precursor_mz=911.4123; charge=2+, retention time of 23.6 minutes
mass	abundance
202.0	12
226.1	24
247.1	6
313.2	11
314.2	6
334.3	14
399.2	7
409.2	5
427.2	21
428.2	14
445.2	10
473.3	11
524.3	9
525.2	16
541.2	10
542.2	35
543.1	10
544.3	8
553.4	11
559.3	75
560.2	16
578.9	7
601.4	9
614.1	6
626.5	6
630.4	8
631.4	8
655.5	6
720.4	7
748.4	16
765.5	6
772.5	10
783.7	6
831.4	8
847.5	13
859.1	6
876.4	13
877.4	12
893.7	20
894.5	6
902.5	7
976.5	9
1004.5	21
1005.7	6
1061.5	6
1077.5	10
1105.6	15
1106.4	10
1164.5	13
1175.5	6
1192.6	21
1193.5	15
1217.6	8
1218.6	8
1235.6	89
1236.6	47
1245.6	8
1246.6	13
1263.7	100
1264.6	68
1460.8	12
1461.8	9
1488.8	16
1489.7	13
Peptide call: RDSNAGFQQTSAPQSNN - 0.99
Mods: none; Chemical formula: C72H112N26O30; Calculated mass: 1820.8038 Da; Error: +3.4 ppm; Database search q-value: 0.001; Specificity: one end was not made by the enzyme; Order taken from the database: R1-N4, P13-Q14
What each peak is:
  247.1 y2
  334.3 y3
  445.2 y4-NH3 or a4
  473.3 b4
  541.2 y5-H2O
  542.2 y5-NH3
  543.1 y5-NH3 13C
  544.3 b5
  553.4 b10++
  559.3 y5
  560.2 y5 13C
  601.4 b6
  630.4 y6
  720.4 a7
  748.4 b7
  876.4 b8
  902.5 prec-H2O++
  976.5 a9
  1004.5 b9
  1005.7 b9 13C
  1077.5 a10
  1105.6 b10
  1106.4 b10 13C
  1175.5 b11-NH3
  1192.6 b11
  1193.5 b11 13C
  1235.6 a12
  1245.6 b12-H2O
  1246.6 b12-NH3
  1263.7 b12
  1264.6 b12 13C
  1488.8 b14
  1489.7 b14 13C

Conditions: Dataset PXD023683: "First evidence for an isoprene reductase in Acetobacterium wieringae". Conditions of this sample: organism: enrichment culture (Acetobacterium wieringae and Comamonas sp.); material: cells; medium: H2/bicarbonate minimal medium; treatment: isoprene; time: 10 days. The digest was prepared with trypsin. Tandem mass spectra were obtained on Orbitrap Fusion Lumos by means of HCD fragmentation. The fragment scans are low resolution (about ±0.5 m/z).